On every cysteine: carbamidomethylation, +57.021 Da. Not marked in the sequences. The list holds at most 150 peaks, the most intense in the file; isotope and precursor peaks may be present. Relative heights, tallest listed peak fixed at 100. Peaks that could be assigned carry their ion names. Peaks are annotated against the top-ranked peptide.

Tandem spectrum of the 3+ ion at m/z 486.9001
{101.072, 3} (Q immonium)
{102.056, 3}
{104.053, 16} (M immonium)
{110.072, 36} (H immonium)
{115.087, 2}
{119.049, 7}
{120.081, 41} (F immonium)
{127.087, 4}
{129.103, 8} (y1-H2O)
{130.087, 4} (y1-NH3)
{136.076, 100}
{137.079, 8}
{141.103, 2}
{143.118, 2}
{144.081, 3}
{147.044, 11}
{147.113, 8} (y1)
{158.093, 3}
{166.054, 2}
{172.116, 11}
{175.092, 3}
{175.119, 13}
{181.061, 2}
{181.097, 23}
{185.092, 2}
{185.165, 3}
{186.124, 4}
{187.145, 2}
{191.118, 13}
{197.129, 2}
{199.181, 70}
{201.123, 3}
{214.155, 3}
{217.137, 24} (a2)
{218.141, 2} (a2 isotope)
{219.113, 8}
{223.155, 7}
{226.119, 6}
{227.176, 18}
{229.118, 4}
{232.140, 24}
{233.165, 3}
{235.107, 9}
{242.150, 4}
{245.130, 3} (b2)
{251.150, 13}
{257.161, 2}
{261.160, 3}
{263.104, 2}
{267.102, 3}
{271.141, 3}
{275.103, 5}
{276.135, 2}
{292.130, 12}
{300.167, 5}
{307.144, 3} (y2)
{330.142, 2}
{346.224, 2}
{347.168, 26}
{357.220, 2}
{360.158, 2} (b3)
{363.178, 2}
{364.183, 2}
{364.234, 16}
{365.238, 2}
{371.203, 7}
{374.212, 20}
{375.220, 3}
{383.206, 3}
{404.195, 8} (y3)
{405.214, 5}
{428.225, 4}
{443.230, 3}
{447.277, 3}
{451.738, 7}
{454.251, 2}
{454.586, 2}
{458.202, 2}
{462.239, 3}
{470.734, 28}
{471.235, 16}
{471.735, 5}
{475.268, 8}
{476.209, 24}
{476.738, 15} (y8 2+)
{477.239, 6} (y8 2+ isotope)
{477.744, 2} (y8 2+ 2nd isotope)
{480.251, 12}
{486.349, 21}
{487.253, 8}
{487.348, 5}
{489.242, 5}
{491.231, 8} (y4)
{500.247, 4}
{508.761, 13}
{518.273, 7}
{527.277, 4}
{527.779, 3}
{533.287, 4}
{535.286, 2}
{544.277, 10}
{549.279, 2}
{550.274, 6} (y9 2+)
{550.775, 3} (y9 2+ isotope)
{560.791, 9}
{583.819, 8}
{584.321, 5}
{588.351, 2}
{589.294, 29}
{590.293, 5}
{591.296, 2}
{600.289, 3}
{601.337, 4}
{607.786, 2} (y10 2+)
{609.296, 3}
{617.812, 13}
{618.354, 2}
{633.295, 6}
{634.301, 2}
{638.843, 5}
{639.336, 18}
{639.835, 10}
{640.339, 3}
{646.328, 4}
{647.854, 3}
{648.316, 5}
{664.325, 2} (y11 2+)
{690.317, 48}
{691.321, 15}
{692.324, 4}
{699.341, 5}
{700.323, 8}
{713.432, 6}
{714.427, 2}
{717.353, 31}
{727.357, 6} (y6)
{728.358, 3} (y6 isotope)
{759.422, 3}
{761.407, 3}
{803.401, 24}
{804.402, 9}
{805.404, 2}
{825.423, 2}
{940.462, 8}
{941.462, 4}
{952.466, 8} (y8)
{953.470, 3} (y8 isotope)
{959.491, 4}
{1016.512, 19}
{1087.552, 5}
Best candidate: MLDFPQHVSPCK (0.95)
Modifications: only the fixed ones
Molecular formula: C64H99N17O18S2
Monoisotopic mass: 1457.6795 Da
Mass error: -0.7 ppm
Cleavages seen: 9 of 11
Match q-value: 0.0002
Protein match: Thimet oligopeptidase (THOP1, A0A8V1AES1)
Taxon: Gallus gallus
Stretches of unproven order: P5-Q6, H7-V8

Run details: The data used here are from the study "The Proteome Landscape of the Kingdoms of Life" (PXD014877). The digest was prepared with trypsin. Fragmentation was carried out by HCD, with Q Exactive as the instrument.